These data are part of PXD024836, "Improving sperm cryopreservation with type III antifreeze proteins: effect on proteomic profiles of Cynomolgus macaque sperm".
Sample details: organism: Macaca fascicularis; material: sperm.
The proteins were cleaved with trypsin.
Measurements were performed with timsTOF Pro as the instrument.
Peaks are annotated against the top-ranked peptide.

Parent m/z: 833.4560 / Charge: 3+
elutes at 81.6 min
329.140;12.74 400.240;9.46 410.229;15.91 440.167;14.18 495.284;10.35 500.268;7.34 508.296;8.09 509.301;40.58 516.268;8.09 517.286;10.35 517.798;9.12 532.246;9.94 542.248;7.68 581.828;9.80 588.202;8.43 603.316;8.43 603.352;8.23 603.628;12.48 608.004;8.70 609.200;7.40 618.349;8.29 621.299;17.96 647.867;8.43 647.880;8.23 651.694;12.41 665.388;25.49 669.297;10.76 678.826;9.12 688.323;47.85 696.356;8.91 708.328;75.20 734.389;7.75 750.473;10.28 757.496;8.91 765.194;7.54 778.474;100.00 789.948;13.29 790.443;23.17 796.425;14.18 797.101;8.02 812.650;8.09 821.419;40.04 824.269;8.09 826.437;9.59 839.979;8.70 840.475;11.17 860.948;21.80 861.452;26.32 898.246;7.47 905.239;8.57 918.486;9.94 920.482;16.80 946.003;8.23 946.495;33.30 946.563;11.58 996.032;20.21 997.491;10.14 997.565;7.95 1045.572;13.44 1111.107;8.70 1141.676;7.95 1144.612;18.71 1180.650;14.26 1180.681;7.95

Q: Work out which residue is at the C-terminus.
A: Arginine [R].

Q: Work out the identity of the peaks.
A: 621.299 y5, 708.328 y6 +S, 821.419 y7 +I, 920.482 y8 +V, 517.286 y9++ +L, 603.316 y11++ +GD, 860.948 y16++, 946.003 y18++ +GI, 1144.612 y23++, 410.229 b5, 509.301 b6 +V, 665.388 b8 +VG, 778.474 b9 +I, 946.563 b11 +PA, 1180.681 b13 +SF, 495.284 int. PAGAVV, 861.452 y16++ isotope

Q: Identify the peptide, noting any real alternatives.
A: LPAGAVVGIPASFLGDLVISPDHPR
How sure: very strong
Runners-up: n/a

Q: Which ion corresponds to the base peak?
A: The ion b9 accounts for m/z 778.474: the first 9 residues (LPAGAVVGI), charge 1+.

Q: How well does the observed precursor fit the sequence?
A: The theoretical value, m/z 833.4637, yields a relative error of -9.2 ppm.